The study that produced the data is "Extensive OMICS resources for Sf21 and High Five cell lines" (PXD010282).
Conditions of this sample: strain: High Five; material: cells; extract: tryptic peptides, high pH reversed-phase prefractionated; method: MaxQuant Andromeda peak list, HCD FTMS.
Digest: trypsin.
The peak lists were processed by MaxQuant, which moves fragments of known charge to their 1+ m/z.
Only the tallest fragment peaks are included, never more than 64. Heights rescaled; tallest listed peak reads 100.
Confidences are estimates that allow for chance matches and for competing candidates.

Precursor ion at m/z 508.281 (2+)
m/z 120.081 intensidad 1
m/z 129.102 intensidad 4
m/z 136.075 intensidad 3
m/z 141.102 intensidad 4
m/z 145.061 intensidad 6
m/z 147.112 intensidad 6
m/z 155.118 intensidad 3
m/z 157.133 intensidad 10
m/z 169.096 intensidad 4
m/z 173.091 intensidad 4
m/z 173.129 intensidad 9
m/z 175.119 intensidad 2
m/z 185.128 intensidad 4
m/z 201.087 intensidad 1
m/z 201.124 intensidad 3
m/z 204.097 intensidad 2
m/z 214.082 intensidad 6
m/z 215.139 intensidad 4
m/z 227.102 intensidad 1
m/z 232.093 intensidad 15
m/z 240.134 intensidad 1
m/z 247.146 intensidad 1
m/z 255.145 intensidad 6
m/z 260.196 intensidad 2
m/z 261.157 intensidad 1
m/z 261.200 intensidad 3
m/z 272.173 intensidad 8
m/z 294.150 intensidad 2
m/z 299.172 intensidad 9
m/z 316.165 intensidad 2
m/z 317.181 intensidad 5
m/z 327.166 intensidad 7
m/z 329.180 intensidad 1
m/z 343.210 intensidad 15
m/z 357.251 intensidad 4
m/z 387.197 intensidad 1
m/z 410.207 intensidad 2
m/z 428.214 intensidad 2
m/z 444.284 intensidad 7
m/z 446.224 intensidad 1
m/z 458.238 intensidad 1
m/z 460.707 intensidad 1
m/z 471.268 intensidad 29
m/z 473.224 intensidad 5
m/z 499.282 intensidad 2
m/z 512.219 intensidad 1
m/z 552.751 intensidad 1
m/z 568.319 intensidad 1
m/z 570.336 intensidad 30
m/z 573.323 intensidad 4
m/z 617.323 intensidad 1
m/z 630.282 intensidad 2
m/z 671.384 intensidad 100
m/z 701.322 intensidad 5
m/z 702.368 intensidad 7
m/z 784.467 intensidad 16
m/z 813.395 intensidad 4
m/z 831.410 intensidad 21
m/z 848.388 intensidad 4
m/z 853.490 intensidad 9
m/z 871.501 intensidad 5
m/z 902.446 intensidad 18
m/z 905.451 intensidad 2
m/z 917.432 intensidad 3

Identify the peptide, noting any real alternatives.
SGSITVQAPR, 99%

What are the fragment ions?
[(175.119, "y1"), (272.173, "y2"), (343.210, "y3"), (471.268, "y4"), (570.336, "y5"), (671.384, "y6"), (784.467, "y7"), (871.501, "y8"), (145.061, "b2"), (232.093, "b3"), (446.224, "b5"), (255.145, "y2-NH3"), (853.490, "y8-H2O"), (214.082, "b3-H2O"), (327.166, "b4-H2O"), (428.214, "b5-H2O"), (204.097, "a3"), (141.102, "internal AP-CO"), (169.096, "internal AP"), (173.129, "internal SI-CO"), (201.124, "internal SI"), (215.139, "internal IT"), (299.172, "internal VQA"), (329.180, "internal TVQ")]

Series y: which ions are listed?
y1, y2, y3, y4, y5, y6, y7 and y8.

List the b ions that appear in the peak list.
b2, b3 and b5.